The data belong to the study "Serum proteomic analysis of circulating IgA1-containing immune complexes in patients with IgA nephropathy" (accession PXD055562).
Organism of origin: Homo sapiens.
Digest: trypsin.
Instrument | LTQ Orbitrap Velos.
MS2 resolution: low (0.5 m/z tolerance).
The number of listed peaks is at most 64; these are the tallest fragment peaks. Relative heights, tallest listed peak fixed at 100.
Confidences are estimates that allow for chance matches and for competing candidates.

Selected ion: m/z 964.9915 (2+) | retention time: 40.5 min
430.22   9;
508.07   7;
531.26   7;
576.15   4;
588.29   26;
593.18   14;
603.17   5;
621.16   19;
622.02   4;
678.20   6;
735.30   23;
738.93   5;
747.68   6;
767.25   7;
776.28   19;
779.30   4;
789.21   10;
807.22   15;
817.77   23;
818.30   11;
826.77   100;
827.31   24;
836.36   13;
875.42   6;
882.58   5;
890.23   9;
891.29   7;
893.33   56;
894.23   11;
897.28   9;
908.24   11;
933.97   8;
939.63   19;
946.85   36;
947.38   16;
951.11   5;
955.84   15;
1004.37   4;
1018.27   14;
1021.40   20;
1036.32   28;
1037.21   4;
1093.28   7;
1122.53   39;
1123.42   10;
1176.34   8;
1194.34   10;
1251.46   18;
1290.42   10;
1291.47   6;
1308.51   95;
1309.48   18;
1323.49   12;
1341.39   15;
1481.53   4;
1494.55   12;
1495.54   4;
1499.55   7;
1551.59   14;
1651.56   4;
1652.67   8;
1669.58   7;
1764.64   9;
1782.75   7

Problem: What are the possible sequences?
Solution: YITGWGETQGTFGTGLLK
Probability correct: 99%

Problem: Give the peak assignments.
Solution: {"y4": 430.22, "y5": 531.26, "y6": 588.29, "a5": 593.18, "b5-18": 603.17, "b5": 621.16, "b5 M+1": 622.02, "b6": 678.20, "y7": 735.30, "y14-18^2": 738.93, "y14^2": 747.68, "y15-18^2": 767.25, "y15^2": 776.28, "a7": 779.30, "b7-18": 789.21, "b7": 807.22, "y16-18^2": 817.77, "y8-18": 818.30, "y16^2": 826.77, "y8": 836.36, "y9-18": 875.42, "b8-18": 890.23, "y9": 893.33, "y9 M+1": 894.23, "b8": 908.24, "p-18^2": 955.84, "y10-17": 1004.37, "b9-18": 1018.27, "y10": 1021.40, "b9": 1036.32, "b9 M+1": 1037.21, "b10": 1093.28, "y11": 1122.53, "y11 M+1": 1123.42, "b11-18": 1176.34, "b11": 1194.34, "y12": 1251.46, "y13": 1308.51, "y13 M+1": 1309.48, "b12-18": 1323.49, "b12": 1341.39, "b14-18": 1481.53, "y14": 1494.55, "y14 M+1": 1495.54, "b14": 1499.55, "y15": 1551.59, "b16-18": 1651.56, "b16": 1669.58, "b17-18": 1764.64, "b17": 1782.75}

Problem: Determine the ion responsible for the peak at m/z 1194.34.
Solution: The peak at m/z 1194.34 belongs to b11, i.e. the first 11 residues (YITGWGETQGT), charge 1+.

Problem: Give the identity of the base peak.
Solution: The ion at m/z 826.77 is y16^2, corresponding to the last 16 residues (TGWGETQGTFGTGLLK), charge 2+.

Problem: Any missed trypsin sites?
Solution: No, none.

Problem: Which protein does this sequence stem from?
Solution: Apolipoprotein(a) (LPA, P08519), residues 1939 to 1956.